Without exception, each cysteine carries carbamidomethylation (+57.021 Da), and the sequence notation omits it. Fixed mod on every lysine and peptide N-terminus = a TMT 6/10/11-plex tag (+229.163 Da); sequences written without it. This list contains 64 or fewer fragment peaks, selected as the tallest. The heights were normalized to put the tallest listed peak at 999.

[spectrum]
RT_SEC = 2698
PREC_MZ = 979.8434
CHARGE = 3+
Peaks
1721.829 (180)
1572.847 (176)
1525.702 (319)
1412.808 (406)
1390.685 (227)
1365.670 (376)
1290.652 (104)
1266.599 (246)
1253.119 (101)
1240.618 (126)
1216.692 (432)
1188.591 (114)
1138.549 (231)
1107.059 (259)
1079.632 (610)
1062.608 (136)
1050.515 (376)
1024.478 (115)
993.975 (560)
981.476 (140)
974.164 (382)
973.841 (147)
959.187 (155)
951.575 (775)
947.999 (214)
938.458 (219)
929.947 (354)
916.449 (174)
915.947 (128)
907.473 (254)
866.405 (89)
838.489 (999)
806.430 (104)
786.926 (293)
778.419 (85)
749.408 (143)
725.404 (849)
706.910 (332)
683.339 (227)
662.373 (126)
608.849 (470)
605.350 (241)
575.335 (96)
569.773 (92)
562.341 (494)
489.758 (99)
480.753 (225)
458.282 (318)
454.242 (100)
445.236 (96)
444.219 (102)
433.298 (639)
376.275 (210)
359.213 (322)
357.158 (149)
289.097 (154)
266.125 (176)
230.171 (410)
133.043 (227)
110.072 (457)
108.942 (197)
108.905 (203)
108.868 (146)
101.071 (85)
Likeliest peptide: EVFGSGTACQVCPVHQILYEGK (secure, 99%)
Modified residues: only the fixed ones
Formula: C124[13C]8H207N31[15N]2O38S2
Mass error: +5.2 ppm
Share of listed intensity explained: 82%
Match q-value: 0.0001
Protein: Branched-chain-amino-acid aminotransferase, mitochondrial (Bcat2, O35854)
Observed mass: 2936.508 Da
Residues the ladder does not order: A8-C9, P13-V14
Assignments: {"101.071": "Q immonium", "110.072": "H immonium", "133.043": "C(cam) immonium", "230.171": "tag ion", "266.125": "internal HQ", "289.097": "internal CQ", "357.158": "internal VCP", "359.213": "b_1", "376.275": "y_1", "433.298": "y_2", "458.282": "b_2", "562.341": "y_3", "575.335": "internal PVHQI", "605.350": "b_3", "608.849": "y_8++", "662.373": "b_4", "706.910": "y_10++", "725.404": "y_4", "749.408": "b_5", "778.419": "y_11-NH3++", "786.926": "y_11++", "806.430": "b_6", "838.489": "y_5", "907.473": "b_7", "929.947": "b_15++", "951.575": "y_6", "973.841": "p-H2O+++", "974.164": "p-NH3+++", "993.975": "b_16++", "1050.515": "b_17++", "1062.608": "y_7-NH3", "1079.632": "y_7", "1107.059": "b_18++", "1138.549": "b_9", "1188.591": "b_19++", "1216.692": "y_8", "1240.618": "y_20++", "1253.119": "b_20++", "1266.599": "b_10", "1365.670": "b_11", "1412.808": "y_10", "1525.702": "b_12", "1572.847": "y_11", "1721.829": "b_14"}

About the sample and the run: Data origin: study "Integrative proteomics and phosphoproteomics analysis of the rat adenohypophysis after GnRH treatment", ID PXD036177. The sample analysed here came from Rattus norvegicus. The sample: material: adenohypophysis; multiplexed conditions: negative control and GnRH (gonadorelin) treated. The protein sample was treated with trypsin for digestion. Mass spectrometer Q Exactive HF, fragmentation HCD.